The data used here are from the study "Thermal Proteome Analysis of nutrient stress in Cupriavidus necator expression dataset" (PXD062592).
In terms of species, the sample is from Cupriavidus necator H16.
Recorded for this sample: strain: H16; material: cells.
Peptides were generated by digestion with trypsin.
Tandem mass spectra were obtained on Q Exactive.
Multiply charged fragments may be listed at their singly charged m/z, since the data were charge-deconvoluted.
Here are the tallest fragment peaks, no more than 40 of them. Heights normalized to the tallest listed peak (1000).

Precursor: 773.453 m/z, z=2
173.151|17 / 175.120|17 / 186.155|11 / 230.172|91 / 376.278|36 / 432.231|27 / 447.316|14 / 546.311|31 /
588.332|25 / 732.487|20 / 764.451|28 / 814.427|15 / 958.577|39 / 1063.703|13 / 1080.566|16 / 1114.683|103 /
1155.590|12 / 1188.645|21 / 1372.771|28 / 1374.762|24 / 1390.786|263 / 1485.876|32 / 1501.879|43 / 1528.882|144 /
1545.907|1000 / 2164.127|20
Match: [+229.1629]-SDRPELTAAK[+229.1629] 0.90
Theoretical neutral mass: 1544.8928 Da | Backbone bonds with an ion: 5 of 9 | Protein's organism: Cupriavidus necator | Precursor neutral mass: 1544.891 Da | Order not shown by the fragments: S1-D2, P4-E5, L6-A8
Interpreted peaks:
mz,ion
230.172,tag ion
376.278,y1
432.231,b2
447.316,y2
588.332,b3
732.487,y5
764.451,p-H2O++
814.427,b5
958.577,y7
1114.683,y8
1545.907,p